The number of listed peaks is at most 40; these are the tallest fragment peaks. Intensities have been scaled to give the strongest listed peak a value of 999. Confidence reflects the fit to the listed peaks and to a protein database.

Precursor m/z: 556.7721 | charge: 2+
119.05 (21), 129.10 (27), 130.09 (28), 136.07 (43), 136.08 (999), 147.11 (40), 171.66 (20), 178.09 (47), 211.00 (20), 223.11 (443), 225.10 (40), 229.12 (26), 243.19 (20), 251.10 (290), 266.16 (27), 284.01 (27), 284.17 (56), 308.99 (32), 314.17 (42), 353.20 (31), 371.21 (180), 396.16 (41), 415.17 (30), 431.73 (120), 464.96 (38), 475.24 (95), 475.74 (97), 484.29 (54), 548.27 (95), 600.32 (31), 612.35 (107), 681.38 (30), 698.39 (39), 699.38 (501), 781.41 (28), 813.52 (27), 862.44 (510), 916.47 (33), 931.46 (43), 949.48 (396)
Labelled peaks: 147.11 is y1 +K | 284.17 is y2 +H | 371.21 is y3 +S | 484.29 is y4 +I | 612.35 is y5 +Q | 699.38 is y6 +S | 862.44 is y7 +Y | 431.73 is y7++ | 949.48 is y8 +S | 475.24 is y8++ | 251.10 is b2 +YS | 129.10 is y1-H2O | 130.09 is y1-NH3 | 266.16 is y2-H2O | 353.20 is y3-H2O | 681.38 is y6-H2O | 931.46 is y8-H2O | 396.16 is b3-H2O | 223.11 is a2 | 548.27 is p-NH3++ | 225.10 is SH internal | 136.08 is immonium Y | 475.74 is y8++ 13C
ID: YSYSQISHK
Match confidence: secure
Mods: none | Molecular formula: C50H73N13O16 | Explained intensity: 89% | Taxon: Homo sapiens | Stretches of unproven order: none

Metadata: The sample was sourced from Homo sapiens. Which fragmentation method? HCD.